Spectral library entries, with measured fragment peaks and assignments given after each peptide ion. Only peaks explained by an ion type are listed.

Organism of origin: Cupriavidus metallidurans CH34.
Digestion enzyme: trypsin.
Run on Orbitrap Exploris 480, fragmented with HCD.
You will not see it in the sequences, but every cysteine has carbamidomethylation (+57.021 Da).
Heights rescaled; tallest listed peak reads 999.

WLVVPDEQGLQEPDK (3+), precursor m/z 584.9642
159.091,768 W immonium
262.141,174 y2
272.176,595 a2
300.171,990 b2
312.154,177 internal VPD
342.130,367 internal PDE
359.194,999 y3
399.239,687 b3
470.226,211 y4-H2O
599.270,238 y5-NH3
616.291,174 y5
729.387,171 y6
786.399,638 y7
897.436,226 y8-NH3
P(correct): 99%